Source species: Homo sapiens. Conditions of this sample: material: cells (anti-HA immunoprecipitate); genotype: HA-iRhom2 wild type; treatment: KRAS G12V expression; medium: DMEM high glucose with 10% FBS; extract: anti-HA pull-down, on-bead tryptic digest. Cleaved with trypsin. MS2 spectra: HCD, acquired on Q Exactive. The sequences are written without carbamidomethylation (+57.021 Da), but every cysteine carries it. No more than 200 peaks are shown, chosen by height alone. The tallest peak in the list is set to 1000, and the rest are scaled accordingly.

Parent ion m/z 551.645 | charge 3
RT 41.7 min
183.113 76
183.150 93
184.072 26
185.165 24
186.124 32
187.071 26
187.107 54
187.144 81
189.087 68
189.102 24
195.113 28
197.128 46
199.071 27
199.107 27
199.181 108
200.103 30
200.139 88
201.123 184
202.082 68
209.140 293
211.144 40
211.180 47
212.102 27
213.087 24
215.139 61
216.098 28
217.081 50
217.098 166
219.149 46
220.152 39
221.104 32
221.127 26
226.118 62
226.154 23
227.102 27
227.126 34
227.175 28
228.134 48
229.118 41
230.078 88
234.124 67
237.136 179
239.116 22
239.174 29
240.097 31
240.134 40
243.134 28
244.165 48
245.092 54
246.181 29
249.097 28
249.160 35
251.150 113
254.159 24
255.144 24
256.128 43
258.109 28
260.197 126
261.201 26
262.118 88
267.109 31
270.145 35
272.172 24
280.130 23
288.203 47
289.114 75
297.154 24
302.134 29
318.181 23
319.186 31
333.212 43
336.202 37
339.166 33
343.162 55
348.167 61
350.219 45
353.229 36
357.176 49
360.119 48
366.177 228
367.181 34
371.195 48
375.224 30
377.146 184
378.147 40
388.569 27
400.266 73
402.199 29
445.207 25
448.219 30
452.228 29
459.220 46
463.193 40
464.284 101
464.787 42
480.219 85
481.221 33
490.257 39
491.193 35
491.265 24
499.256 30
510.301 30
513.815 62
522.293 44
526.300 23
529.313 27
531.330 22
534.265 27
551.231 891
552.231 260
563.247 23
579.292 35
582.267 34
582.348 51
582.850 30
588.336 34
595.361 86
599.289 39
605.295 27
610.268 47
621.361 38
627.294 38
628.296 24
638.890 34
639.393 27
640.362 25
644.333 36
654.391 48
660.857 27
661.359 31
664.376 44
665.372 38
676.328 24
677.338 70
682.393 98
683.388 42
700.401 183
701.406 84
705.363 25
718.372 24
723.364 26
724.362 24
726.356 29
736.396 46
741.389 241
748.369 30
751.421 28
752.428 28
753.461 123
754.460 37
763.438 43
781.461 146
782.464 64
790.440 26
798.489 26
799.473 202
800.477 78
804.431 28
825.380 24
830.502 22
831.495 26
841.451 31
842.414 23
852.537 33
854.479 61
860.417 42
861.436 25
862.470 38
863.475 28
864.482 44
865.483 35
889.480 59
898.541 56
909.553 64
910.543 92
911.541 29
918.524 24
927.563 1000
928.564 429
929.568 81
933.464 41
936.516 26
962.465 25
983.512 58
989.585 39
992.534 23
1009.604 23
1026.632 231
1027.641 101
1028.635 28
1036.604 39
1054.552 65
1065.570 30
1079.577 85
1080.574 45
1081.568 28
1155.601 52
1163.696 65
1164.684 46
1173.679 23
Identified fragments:
| m/z | ion |
|---|---|
| 927.563 | y8 |
| 928.564 | y8 isotope |
| 1026.632 | y9 |
| 366.177 | internal DIH |
| 377.146 | b3 |
| 1027.641 | y9 isotope |
| 464.284 | y8^2 |
| 682.393 | internal PVRLES |
| 910.543 | y8-NH3 |
| 262.118 | b2 |
| 595.361 | internal PVRLE |
| 480.219 | internal NDIH |
| 929.568 | y8 2nd isotope |
| 234.124 | a2 |
| 1163.696 | y10 |
| 909.553 | y8-H2O |
| 513.815 | y9^2 |
| 343.162 | internal NDI |
| 245.092 | b2-NH3 |
| 582.348 | y10^2 |
| 360.119 | b3-NH3 |
| 610.268 | b5-NH3 |
| 350.219 | internal IHV |
| 333.212 | y3 |
| 464.787 | y8^2 isotope |
| 378.147 | b3 isotope |
| 627.294 | b5 |
| 353.229 | internal PVR |
| 638.890 | y11^2 |
| 367.181 | internal DIH isotope |
| 481.221 | internal NDIH isotope |
| 661.359 | b11^2 isotope |
| 582.850 | y10^2 isotope |
| 246.181 | y2 |
| 911.541 | y8-NH3 isotope |
| 726.356 | b6 |
| 660.857 | b11^2 |
| 639.393 | y11^2 isotope |
| 628.296 | b5 isotope |
| 1009.604 | y9-NH3 |
| 830.502 | y7 |
Putative peptide: FNDIHVPVRLESVK, probability 0.90
Modified residues: none
Calculated monoisotopic mass: 1651.9046 Da
Matched intensity: 31%
Backbone bonds with an ion: 8 of 13
Organism: Homo sapiens
Order not shown by the fragments: F1-N2, V8-E11, V13-K14